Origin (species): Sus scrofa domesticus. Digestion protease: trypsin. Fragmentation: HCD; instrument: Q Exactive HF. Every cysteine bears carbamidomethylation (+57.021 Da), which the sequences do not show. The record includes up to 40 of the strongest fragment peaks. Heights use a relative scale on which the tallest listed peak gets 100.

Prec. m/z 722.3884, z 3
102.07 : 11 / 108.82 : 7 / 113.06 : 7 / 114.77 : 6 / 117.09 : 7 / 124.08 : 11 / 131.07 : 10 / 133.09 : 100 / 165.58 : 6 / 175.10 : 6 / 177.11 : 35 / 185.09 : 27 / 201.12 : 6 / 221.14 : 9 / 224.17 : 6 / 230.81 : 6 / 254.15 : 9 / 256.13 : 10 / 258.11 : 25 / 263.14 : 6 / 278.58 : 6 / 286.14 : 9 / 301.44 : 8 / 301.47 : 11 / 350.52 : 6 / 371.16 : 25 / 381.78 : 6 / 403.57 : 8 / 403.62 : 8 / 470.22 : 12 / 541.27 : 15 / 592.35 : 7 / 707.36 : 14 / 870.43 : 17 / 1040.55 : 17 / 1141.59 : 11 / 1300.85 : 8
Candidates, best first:
* (+42.01)-AAADVALASLVTGLYDVQAFK | 99%
PTMs: acetylation on the N-terminus; Calculated mass: 2164.1416 Da; Bonds covered: 10 of 20; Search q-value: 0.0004; Residues the ladder does not order: A1-A2, L7-V11, G13-L14, V17-K21
Fragment assignments: b2+ 185.09; int. AAD 258.11; b4+ 371.16; y7+ 870.43; y9+ 1040.55; b6+ 541.27; y6+ 707.36; b5+ 470.22; y10+ 1141.59; b3+ 256.13; int. ADV 286.14; y5+ 592.35